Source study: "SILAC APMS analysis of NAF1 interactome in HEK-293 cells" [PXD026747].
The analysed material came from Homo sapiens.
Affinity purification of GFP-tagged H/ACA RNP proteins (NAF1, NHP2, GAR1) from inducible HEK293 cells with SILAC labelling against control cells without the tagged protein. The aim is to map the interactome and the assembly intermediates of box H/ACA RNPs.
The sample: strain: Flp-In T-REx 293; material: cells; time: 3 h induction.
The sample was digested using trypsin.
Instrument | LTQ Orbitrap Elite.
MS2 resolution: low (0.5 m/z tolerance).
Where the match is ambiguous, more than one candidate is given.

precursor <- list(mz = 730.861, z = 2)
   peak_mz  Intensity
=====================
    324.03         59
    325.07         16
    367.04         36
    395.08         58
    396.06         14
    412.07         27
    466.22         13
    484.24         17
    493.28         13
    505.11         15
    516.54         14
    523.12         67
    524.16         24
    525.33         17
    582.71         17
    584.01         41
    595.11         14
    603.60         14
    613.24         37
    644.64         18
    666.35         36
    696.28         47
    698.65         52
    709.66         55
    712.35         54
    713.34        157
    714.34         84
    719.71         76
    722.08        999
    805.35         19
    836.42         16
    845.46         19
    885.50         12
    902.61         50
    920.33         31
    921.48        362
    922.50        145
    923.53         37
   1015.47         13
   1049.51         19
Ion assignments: 921.48: y9; 412.07: b4; 324.03: b3-NH3; 395.08: b4-NH3; 523.12: b5-NH3; 722.08: prec-H2O++; 396.06: b4-NH3 isotope; 524.16: b5-NH3 isotope; 922.50: y9 isotope
ID: QPDAQPDSESAALK(+4.03) (more likely than not)
Observed mass: 1459.707 Da